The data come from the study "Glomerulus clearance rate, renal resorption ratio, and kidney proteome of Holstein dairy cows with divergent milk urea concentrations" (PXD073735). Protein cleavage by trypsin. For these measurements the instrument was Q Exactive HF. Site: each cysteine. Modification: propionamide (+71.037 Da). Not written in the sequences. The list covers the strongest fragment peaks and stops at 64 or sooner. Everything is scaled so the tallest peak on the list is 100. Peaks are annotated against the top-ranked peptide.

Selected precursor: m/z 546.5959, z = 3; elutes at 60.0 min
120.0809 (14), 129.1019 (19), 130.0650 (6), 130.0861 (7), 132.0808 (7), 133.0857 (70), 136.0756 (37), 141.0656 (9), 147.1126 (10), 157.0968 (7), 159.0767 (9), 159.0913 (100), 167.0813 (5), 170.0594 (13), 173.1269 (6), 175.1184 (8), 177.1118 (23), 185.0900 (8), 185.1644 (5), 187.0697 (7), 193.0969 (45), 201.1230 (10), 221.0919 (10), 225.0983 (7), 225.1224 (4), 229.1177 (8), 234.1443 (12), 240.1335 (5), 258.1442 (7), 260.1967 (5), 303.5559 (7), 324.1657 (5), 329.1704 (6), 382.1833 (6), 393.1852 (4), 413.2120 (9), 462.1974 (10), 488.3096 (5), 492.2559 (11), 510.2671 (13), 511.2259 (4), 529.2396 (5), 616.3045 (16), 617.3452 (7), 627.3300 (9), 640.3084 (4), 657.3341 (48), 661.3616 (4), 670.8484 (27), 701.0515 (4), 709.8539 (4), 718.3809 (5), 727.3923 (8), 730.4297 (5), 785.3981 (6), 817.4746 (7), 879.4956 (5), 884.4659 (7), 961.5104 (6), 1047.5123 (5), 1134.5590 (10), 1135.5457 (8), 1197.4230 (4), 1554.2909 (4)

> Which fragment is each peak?
y1 +K	147.1126
y3 +HE	413.2120
y5 +PF	657.3341
y5++	329.1704
y7 +NI	884.4659
y8 +Y	1047.5123
y9 +S	1134.5590
y10++ +P	616.3045
b2 +GY	221.0919
y1-H2O	129.1019
y1-NH3	130.0861
y2-H2O	258.1442
y5-NH3	640.3084
a2	193.0969
internal PS-CO	157.0968
internal PS-H2O	167.0813
internal PS	185.0900
internal PFH	382.1833
internal PSYN	462.1974
internal PFHE	511.2259
imm(F)	120.0809
imm(Y)	136.0756
imm(W)	159.0913

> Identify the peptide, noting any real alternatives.
GYWPSYNIPFHEK
Match confidence: 0.98